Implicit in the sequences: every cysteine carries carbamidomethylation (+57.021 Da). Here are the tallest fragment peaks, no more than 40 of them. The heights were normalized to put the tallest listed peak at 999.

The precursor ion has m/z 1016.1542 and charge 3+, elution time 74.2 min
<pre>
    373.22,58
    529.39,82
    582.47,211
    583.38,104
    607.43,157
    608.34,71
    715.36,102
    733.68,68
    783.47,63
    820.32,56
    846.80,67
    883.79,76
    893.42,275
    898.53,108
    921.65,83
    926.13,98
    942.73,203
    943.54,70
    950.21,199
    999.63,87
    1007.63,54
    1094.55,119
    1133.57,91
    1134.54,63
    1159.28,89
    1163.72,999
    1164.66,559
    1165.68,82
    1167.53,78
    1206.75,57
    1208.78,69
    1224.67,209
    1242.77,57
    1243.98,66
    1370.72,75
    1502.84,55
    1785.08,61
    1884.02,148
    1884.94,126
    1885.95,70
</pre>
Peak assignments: 607.43 y5 | 1163.72 y11 | 582.47 y11++ | 715.36 b7 | 1094.55 b10 +SYE | 1370.72 b12 +IY | 1884.02 b17 | 942.73 b17++ | 608.34 y5 isotope | 1164.66 y11 isotope | 1884.94 b17 isotope
Possible identities:
#1 SLDVDGQSYEIYDIDAVPGSSDLPYSLK, 60%

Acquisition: The biological material was derived from Cutibacterium granulosum DSM 20700. For digestion, trypsin was used. For these measurements the instrument was Orbitrap Fusion Lumos and fragmentation was done by CID. Low-resolution MS/MS; allow 0.5 m/z on fragment masses.